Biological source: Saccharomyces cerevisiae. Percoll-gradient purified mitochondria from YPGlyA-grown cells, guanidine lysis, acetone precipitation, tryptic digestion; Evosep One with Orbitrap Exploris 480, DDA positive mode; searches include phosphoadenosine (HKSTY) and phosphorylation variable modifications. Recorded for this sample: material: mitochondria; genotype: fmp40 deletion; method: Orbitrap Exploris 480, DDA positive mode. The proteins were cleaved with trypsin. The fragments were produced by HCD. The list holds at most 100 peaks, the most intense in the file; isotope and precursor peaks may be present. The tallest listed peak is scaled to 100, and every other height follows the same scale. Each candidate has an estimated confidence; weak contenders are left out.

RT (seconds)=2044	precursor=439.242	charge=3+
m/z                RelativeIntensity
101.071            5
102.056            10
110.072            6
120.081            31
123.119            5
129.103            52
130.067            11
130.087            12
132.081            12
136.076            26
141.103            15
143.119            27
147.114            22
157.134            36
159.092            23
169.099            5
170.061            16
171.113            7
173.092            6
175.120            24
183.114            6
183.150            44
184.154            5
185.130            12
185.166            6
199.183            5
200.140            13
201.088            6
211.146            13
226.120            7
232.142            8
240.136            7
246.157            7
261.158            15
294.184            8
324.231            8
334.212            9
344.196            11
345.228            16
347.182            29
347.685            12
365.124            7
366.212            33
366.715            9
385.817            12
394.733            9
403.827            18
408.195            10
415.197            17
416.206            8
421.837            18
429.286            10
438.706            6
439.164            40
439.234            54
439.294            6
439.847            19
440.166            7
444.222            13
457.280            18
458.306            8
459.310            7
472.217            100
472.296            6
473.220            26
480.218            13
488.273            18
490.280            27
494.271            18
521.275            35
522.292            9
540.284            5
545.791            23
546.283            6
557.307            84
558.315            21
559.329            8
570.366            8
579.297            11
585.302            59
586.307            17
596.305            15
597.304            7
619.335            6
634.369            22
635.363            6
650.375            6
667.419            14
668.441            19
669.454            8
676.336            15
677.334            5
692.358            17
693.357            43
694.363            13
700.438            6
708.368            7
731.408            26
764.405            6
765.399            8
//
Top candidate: REEGIPLLM(ox)NK, probability 99%
Modifications: oxidation on M9
Molecular formula: C56H98N16O18S
Theoretical neutral mass: 1314.6966 Da
Explained intensity: 39%
Bond coverage: 9 of 10
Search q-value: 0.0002
Protein match: Probable 2-methylcitrate dehydratase (PDH1, Q12428)
Protein's organism: Saccharomyces cerevisiae
Observed mass: 1314.704 Da
Peak identities:
b4: 472.217
a5: 557.307
b5: 585.302
y1-H2O: 129.103
y4: 521.275
y6++: 366.212
y6: 731.408
b4 iso1: 473.220
y5: 634.369
y1: 147.114
a5 iso1: 558.315
y4-CH4SO: 457.280
b5 iso1: 586.307
b3: 415.197
y2: 261.158
y6-CH4SO: 667.419
a4: 444.222
y1-NH3: 130.087
y9+++: 344.196
y3: 408.195
imm E: 102.056
y6++ iso1: 366.715
y6-CH4SO++: 334.212
internal-IPL: 324.231
y5-CH4SO: 570.366